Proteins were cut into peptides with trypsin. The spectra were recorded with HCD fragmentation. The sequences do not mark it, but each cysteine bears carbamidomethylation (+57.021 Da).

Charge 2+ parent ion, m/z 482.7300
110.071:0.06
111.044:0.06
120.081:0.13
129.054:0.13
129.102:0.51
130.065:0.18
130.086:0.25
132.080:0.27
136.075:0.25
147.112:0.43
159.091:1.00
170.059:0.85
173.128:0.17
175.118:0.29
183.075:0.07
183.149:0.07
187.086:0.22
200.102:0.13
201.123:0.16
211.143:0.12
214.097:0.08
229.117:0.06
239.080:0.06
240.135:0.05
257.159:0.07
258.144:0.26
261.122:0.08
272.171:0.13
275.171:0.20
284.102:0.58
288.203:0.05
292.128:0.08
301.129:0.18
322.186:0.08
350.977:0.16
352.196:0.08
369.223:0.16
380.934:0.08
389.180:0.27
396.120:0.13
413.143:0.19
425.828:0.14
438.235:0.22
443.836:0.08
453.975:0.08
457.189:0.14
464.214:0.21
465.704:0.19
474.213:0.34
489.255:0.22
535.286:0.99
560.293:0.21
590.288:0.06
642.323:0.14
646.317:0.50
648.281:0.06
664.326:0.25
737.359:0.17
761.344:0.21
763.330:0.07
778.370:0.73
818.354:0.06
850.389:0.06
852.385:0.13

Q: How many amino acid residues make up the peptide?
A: The peptide has 7 residues.

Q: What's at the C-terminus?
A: The residue is lysine (K).

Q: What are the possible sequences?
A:
1. WNEPYQK (99%)

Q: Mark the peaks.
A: Imm-W at 159.091 | y4 at 535.286 | y6 at 778.370 | b2-NH3 at 284.102 | y1-H2O at 129.102 | y5-H2O at 646.317 | y1 at 147.112 | prec-NH3(2+) at 474.213 | int PYQ at 389.180 | y2-NH3 at 258.144 | Imm-Y at 136.075 | y5 at 664.326 | y1-NH3 at 130.086 | y3 at 438.235 | y6-NH3 at 761.344 | y2 at 275.171 | b3-NH3 at 413.143 | b2 at 301.129 | int YQ at 292.128 | int PY at 261.122 | y2-H2O at 257.159